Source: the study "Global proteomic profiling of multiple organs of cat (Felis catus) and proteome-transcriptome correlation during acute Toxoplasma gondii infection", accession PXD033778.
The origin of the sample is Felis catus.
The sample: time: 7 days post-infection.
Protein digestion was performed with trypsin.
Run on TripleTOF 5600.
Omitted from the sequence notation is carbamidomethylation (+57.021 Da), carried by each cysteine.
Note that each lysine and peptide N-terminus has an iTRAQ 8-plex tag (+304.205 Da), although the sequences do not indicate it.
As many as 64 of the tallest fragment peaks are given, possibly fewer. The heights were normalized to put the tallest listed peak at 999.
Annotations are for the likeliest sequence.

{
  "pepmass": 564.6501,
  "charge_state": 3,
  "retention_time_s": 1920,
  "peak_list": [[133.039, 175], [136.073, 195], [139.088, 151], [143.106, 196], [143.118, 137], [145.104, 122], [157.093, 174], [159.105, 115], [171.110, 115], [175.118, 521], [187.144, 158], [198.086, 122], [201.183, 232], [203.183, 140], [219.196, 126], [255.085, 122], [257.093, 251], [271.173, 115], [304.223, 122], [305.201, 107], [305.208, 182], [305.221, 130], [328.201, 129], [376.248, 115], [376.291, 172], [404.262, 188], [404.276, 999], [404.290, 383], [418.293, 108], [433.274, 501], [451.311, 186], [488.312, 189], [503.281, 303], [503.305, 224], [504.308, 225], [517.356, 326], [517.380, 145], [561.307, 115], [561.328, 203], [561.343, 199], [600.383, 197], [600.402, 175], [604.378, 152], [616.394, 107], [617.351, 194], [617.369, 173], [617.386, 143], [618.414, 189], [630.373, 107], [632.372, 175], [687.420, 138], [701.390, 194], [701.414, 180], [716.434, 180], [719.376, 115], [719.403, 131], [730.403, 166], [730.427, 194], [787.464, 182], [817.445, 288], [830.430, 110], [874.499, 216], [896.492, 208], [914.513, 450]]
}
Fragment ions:
175.118: y1
488.312: y4
617.369: y5
716.434: y6
787.464: y7
874.499: y8
433.274: b1
504.308: b2
561.328: b3
632.372: b4
719.403: b5
271.173: y2-NH3
701.390: b5-H2O
Leading candidate: QAGASVSAVETVIR
Confidence: probable, 90%
Lower-ranked matches: nothing close
Calculated mass: 1690.9521 Da
Explained intensity: 24%
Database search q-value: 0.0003
From protein: FERM domain-containing protein (EPB41L2, A0ABI7X4X9)
Protein positions: 846-859
Species: Felis catus
Measured neutral mass: 1690.928 Da
Stretches of unproven order: T11-I13